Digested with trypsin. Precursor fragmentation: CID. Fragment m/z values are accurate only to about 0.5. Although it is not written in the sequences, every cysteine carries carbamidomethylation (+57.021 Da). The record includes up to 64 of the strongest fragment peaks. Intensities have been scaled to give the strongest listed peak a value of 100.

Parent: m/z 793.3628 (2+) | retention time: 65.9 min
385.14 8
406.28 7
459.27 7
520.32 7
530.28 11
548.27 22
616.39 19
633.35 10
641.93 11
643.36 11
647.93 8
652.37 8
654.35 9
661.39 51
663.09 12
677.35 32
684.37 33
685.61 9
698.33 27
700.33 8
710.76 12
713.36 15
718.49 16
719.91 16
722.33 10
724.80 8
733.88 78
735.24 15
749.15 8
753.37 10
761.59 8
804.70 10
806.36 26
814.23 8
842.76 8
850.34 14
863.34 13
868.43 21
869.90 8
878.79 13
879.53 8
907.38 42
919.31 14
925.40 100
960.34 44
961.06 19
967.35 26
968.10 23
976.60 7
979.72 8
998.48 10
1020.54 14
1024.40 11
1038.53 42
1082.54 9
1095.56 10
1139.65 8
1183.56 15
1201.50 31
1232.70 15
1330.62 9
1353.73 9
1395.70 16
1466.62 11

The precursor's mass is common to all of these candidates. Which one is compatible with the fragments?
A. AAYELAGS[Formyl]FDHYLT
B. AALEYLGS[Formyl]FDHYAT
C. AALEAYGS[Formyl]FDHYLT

Candidate B: AALEYLGS[Formyl]FDHYAT. For the b and y ions, the match counts are 9 for A, 18 for B and 10 for C.

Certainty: probable, 90%
Assigned peaks:
m/z 385.14: b4
m/z 520.32: a5
m/z 530.28: b5-H2O
m/z 548.27: b5
m/z 633.35: a6
m/z 643.36: b6-H2O
m/z 661.39: b6
m/z 698.33: b12(2+)
m/z 700.33: b7-H2O
m/z 718.49: b7
m/z 722.33: y12(2+)
m/z 733.88: b13(2+)
m/z 749.15: y13-H2O(2+)
m/z 753.37: y6
m/z 868.43: y7
m/z 925.40: y8
m/z 1020.54: y9-H2O
m/z 1038.53: y9
m/z 1095.56: b10
m/z 1183.56: y10-H2O
m/z 1201.50: y10
m/z 1232.70: b11
m/z 1330.62: y11
m/z 1395.70: b12
m/z 1466.62: b13